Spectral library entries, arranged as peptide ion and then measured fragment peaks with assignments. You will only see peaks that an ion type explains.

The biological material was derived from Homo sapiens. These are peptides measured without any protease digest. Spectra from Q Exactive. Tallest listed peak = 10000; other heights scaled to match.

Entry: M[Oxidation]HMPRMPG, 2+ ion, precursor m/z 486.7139
70.066 / 4546 = imm(P)
104.053 / 331 = imm(M)
110.072 / 1927 = imm(H)
112.087 / 910 = imm(R-NH3)
173.092 / 2166 = y(2)
221.104 / 4182 = b(2)-CH4SO
254.161 / 773 = int PR
257.107 / 446 = a(2)
267.091 / 339 = b(2)-H2O
285.102 / 2389 = b(2)
304.134 / 295 = y(3)
352.144 / 1288 = b(3)-CH4SO
385.202 / 809 = int MPR
416.142 / 773 = b(3)
460.234 / 439 = y(4)
540.260 / 283 = y(5)-NH3
557.287 / 10000 = y(5)
669.302 / 582 = b(5)
688.327 / 7383 = y(6)
825.386 / 2744 = y(7)
ID confidence: almost certain

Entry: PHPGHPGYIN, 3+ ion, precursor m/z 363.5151
86.097 / 9482 = imm(L/I)
110.072 / 10000 = imm(H)
133.061 / 3271 = y(1)
136.076 / 1495 = imm(Y)
195.088 / 364 = int GH
207.124 / 1306 = a(2)
235.119 / 8169 = b(2)
292.141 / 5068 = int HPG
318.145 / 850 = int PGY
332.172 / 745 = b(3)
429.201 / 526 = int HPGH
446.212 / 786 = int PGHPG
498.257 / 448 = a(5)
526.250 / 2404 = b(5)
595.308 / 807 = a(6)
609.278 / 1874 = int PGHPGY
623.305 / 2178 = b(6)
680.326 / 2832 = b(7)
815.393 / 1941 = a(8)
843.389 / 1197 = b(8)
ID confidence: almost certain

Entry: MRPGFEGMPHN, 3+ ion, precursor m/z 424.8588
102.056 / 4004 = imm(E)
104.053 / 3806 = imm(M)
110.072 / 3569 = imm(H)
120.081 / 10000 = imm(F)
270.120 / 3159 = y(2)
288.149 / 2944 = b(2)
302.151 / 576 = int PGF
349.162 / 1241 = y(3)-H2O
367.173 / 8872 = y(3)
388.185 / 566 = b(7)++
442.224 / 5093 = b(4)
555.234 / 2081 = y(5)
561.298 / 9111 = a(5)
589.293 / 4961 = b(5)
666.266 / 1343 = y(6)-H2O
684.275 / 585 = y(6)
690.340 / 644 = a(6)
718.339 / 829 = b(6)
747.361 / 1525 = a(7)
775.356 / 3652 = b(7)
ID confidence: almost certain